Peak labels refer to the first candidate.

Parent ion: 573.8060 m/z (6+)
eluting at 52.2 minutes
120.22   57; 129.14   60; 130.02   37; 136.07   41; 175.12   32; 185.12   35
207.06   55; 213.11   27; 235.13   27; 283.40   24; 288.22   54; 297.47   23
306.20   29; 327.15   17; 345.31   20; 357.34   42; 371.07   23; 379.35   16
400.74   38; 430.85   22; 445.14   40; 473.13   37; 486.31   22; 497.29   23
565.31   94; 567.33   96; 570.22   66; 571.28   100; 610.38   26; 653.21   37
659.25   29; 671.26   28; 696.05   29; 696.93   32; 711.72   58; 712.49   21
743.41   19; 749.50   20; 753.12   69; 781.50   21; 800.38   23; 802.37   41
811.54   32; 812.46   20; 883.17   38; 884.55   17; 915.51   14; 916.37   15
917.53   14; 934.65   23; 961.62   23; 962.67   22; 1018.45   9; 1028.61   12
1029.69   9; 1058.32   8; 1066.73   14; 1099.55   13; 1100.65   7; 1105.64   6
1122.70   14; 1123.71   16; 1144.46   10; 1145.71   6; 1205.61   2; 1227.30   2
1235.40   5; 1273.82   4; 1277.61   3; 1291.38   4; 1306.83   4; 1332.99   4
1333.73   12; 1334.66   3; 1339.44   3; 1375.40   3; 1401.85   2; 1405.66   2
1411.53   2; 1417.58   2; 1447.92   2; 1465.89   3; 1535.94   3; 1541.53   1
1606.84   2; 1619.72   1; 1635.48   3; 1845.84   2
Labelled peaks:
* 120.22 = immonium F
* 136.07 = immonium Y
* 175.12 = y1
* 288.22 = y2
* 400.74 = b7 2+ or y7 2+
* 497.29 = y4-NH3
* 570.22 = b5
* 571.28 = y5
* 671.26 = b6
* 711.72 = y19 3+
* 749.50 = y20 3+
* 800.38 = y7 or b7
* 802.37 = y22 3+
* 811.54 = y15 2+
* 915.51 = y8
* 961.62 = y17 2+
* 1018.45 = y18 2+
* 1028.61 = y9
* 1029.69 = y9 isotope
* 1066.73 = y19 2+
* 1099.55 = y10
* 1100.65 = y10 isotope
* 1105.64 = b10
* 1123.71 = y20 2+
* 1205.61 = b22 2+
* 1306.83 = b12
* 1375.40 = y25-H2O 2+
* 1447.92 = y14-H2O
* 1465.89 = y14
Likeliest peptide: NVREATESFASNPIHYRPVAVALDTKGPEIR
Probability correct: 0.99
Chemical formula: C151H241N45O47
Monoisotopic mass: 3436.7852 Da
Bond coverage: 16 of 30
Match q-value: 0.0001
Precursor neutral mass: 3436.792 Da
Order not fixed by the main ion series: N1-A5, E7-F9, H15-Y16, P18-V21, D24-K26, G27-E29

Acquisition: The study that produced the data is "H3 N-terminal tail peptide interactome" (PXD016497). Sample: Xenopus laevis. Experimental condition: material: egg extract; extract: biotinylated H3.3 N-terminal tail peptide pull-down, streptavidin beads. For digestion, trypsin was used. The peptide ions were fragmented by HCD; the mass spectrometer was Orbitrap Fusion. Fragment masses are of low resolution, good to about 0.5 m/z.